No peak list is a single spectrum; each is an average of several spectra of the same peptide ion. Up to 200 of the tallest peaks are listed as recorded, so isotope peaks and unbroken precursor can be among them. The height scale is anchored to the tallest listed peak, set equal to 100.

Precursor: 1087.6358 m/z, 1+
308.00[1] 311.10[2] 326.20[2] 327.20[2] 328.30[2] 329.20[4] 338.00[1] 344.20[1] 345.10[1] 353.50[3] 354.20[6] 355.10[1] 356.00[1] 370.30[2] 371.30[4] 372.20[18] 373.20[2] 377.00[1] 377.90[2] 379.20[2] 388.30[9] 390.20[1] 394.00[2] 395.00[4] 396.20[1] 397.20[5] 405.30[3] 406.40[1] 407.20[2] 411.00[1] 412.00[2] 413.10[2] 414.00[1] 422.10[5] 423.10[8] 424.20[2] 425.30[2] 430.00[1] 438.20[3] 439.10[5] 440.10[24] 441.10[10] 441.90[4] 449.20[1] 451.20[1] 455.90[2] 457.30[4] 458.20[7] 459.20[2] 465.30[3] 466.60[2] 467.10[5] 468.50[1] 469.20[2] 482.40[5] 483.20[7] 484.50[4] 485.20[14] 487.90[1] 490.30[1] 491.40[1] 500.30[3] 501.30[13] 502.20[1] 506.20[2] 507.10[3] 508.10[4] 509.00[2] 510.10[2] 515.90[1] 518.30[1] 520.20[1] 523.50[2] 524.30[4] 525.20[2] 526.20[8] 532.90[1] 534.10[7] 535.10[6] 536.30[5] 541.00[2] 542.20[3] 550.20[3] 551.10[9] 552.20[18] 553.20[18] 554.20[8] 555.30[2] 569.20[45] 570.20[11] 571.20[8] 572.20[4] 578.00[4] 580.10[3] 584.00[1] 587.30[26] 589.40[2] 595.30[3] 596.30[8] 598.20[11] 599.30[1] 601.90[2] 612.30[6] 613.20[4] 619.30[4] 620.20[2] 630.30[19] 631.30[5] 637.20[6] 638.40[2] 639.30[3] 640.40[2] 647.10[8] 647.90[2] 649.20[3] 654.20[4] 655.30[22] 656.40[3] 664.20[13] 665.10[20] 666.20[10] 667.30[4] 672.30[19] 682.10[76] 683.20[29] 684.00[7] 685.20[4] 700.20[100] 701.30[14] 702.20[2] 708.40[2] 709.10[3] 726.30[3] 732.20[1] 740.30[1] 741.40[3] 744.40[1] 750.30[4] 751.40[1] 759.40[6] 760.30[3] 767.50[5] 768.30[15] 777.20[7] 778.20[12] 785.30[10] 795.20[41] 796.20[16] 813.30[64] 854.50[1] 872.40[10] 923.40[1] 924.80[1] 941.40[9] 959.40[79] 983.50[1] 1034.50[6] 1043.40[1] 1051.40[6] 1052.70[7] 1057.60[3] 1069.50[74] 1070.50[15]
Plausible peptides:
1) SQLEEIIKK (high, 99%)
PTMs: none | Organism: Escherichia coli | Order not fixed by the main ion series: S1-Q2, L3-E4
Peak labels: b4-H2O 440.10 | b4-H2O isotope 441.10 | y4 501.30 | y4 isotope 502.20 | b5-H2O 569.20 | b5-H2O isotope 570.20 | b5 587.30 | y5 630.30 | y5 isotope 631.30 | a6 672.30 | b6-H2O 682.10 | b6-H2O isotope 683.20 | b6 700.20 | b6 isotope 701.30 | a7 785.30 | b7-H2O 795.20 | b7-H2O isotope 796.20 | b7 813.30 | y7 872.40 | b8 941.40 | precursor-H2O 1069.50

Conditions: organism=Escherichia coli. Fragmented using CID. Fragments were measured at unit resolution, so match them within 0.5 m/z.